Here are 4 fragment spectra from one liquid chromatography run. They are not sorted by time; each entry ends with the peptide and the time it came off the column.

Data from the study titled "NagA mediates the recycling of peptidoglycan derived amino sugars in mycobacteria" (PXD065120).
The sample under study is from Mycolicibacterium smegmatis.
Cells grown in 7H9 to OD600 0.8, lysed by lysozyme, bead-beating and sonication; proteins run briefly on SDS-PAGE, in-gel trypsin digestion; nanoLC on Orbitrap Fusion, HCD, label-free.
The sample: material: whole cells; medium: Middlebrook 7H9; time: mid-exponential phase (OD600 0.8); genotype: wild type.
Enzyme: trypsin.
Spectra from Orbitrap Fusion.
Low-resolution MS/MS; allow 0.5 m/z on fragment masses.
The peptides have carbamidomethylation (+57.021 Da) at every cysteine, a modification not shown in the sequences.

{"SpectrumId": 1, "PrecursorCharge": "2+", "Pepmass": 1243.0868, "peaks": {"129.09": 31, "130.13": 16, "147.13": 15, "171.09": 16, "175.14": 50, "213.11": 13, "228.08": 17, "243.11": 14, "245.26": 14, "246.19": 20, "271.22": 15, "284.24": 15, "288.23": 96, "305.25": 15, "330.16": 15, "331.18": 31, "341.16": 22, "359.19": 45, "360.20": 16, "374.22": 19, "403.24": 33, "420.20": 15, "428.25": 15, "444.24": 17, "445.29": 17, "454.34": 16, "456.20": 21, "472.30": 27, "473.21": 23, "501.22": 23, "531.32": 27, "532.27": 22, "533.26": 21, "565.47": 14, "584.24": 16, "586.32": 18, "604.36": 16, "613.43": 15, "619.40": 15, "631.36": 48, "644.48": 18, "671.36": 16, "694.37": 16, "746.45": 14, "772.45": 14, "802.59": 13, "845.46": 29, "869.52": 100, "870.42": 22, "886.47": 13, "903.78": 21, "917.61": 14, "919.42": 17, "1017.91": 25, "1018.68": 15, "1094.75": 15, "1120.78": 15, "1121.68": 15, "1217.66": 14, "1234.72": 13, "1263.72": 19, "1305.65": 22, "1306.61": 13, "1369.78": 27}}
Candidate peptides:
- SDNGVLESWQPQQM[Oxidation]PPAALDSAK - very strong, 99%
Ion assignments:
147.13 → y1
305.25 → y3
420.20 → y4
604.36 → y6
772.45 → y8
869.52 → y9
1369.78 → y13
374.22 → b4
586.32 → b6
802.59 → b8
129.09 → y1-H2O
288.23 → y3-NH3
403.24 → y4-NH3
456.20 → b5-NH3
175.14 → a2
445.29 → a5
870.42 → y9 M+1
Recorded at 75.8 min

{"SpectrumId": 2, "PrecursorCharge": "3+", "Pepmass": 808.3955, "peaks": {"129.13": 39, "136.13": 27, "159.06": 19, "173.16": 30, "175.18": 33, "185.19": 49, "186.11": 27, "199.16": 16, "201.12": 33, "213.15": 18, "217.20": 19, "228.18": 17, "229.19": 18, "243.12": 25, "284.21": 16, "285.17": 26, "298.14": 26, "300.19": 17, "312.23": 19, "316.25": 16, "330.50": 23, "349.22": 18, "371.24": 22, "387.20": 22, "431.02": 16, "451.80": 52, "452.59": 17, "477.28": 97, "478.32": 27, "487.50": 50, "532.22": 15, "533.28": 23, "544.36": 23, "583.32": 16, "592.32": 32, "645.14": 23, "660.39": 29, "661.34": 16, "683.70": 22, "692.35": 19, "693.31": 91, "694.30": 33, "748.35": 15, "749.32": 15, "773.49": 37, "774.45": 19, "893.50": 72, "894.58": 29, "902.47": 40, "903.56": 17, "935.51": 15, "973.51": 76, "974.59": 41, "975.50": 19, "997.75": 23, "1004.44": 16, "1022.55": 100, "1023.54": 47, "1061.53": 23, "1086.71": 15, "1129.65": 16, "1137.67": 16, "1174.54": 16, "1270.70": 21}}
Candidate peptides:
- M[Oxidation]RIDQIEALDSIESITDGASSR - very strong, 99%
Ion assignments:
175.18 → y1
349.22 → y3
477.28 → y5
592.32 → y6
693.31 → y7
893.50 → y9
1022.55 → y10
532.22 → b4
660.39 → b5
773.49 → b6
387.20 → b6++
902.47 → b7
451.80 → b7++
973.51 → b8
487.50 → b8++
1086.71 → b9
645.14 → b11++
1129.65 → y21-H2O++
1270.70 → b11-H2O
1004.44 → y19++ or y10-H2O
478.32 → y5 M+1
661.34 → b5 M+1
694.30 → y7 M+1
774.45 → b6 M+1
894.58 → y9 M+1
903.56 → b7 M+1
974.59 → b8 M+1
1023.54 → y10 M+1
Recorded at 87.0 min

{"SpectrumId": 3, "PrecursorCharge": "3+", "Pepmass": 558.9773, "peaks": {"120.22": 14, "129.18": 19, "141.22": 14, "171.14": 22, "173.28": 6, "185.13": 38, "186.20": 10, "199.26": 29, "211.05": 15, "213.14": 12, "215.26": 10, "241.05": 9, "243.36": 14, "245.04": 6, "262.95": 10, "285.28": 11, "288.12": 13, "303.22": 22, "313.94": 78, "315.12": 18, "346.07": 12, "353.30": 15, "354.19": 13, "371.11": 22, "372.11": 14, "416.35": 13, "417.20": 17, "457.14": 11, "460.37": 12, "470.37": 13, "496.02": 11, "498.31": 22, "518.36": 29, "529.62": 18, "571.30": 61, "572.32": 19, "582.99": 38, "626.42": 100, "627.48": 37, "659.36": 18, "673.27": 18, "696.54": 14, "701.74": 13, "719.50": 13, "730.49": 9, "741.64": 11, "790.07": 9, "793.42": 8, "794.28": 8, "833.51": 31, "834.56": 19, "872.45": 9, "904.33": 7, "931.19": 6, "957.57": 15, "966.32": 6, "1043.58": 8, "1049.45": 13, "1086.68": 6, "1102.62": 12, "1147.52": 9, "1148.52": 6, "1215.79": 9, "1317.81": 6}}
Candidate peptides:
- RLEATFDTDPLLRK - very strong, 99%
Ion assignments:
303.22 → y2
416.35 → y3
626.42 → y5
313.94 → y5++
957.57 → y8
571.30 → b5
833.51 → b7
417.20 → b7++
1049.45 → b9
285.28 → y2-H2O
1086.68 → y9-H2O
129.18 → a1
470.37 → b4 or y8-H2O++
120.22 → Imm-F
572.32 → b5 M+1
627.48 → y5 M+1
834.56 → b7 M+1
Recorded at 46.9 min

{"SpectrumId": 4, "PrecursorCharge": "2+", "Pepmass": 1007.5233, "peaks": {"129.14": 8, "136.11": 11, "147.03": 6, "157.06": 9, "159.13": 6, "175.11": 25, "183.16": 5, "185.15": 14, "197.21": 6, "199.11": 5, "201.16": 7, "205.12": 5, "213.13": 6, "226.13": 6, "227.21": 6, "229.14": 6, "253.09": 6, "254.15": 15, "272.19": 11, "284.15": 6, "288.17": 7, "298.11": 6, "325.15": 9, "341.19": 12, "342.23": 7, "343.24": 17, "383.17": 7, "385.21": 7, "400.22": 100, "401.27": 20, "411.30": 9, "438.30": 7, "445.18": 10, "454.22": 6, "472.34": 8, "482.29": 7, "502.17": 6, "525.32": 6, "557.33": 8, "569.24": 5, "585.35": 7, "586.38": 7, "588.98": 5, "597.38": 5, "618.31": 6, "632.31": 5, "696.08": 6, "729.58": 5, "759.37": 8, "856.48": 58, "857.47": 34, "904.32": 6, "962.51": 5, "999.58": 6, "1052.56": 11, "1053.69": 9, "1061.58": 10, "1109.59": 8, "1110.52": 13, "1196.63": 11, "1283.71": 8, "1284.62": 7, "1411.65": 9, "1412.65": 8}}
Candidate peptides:
- GTLALFGASSGPVPPFDPQR - very strong, 99%
Ion assignments:
175.11 → y1
400.22 → y3
759.37 → y6
856.48 → y7
1052.56 → y9
1109.59 → y10
1196.63 → y11
1283.71 → y12
1411.65 → y14
159.13 → b2
272.19 → b3
343.24 → b4
962.51 → b11
157.06 → y1-H2O
383.17 → y3-NH3
254.15 → b3-H2O
325.15 → b4-H2O
438.30 → b5-H2O
585.35 → b6-H2O
632.31 → a7
401.27 → y3 M+1
857.47 → y7 M+1
1053.69 → y9 M+1
1284.62 → y12 M+1
1412.65 → y14 M+1
Recorded at 97.4 min